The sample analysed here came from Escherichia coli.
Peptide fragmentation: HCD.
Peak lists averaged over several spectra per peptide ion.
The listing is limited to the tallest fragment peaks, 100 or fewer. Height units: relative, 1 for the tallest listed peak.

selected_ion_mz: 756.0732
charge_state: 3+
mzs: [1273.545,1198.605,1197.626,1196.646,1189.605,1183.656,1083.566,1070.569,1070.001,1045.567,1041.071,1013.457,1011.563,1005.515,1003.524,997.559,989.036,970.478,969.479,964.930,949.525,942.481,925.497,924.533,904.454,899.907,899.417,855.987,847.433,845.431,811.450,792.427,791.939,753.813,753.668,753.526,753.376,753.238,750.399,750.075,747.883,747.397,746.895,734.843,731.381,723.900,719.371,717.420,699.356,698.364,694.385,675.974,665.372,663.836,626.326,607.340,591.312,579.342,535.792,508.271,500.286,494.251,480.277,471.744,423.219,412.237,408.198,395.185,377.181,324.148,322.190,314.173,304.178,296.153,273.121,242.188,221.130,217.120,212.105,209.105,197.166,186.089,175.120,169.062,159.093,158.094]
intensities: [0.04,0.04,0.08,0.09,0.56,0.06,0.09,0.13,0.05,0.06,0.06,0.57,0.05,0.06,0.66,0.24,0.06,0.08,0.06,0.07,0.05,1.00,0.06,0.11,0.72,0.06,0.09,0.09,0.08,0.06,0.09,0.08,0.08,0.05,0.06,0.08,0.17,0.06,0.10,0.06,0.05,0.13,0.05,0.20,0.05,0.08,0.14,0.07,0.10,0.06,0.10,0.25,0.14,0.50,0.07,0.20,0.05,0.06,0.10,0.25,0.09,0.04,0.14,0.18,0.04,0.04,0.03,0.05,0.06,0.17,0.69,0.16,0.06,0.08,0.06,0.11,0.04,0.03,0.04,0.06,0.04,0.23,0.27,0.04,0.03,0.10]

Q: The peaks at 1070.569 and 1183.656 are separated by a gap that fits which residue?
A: The gap is 113.087, which matches leucine or isoleucine (L/I), residue mass 113.084.

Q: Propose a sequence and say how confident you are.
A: NASPWKNTALLKPNNSNQLR (99%)

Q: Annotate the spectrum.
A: 942.481 = y8, 175.120 = y1, 997.559 = y17^2+, 186.089 = b2, 471.744 = y8^2+, 665.372 = y17^3+, 1070.569 = y9, 694.385 = y18^3+, 158.094 = a2, 535.792 = y9^2+, 750.399 = p-NH3^3+, 1083.566 = b10, 855.987 = y15^2+, 1196.646 = b11, 791.939 = y14^2+, 970.478 = b9, 792.427 = y14^2+ isotope, 845.431 = y7, 750.075 = p-H2O^3+, 1183.656 = y10, 989.036 = y17-NH3^2+, 698.364 = int(PWKNTA), 1041.071 = y18^2+, 273.121 = b3, 731.381 = y6, 412.237 = int(PWK), 423.219 = y7^2+, 169.062 = b2-NH3, 159.093 = imm W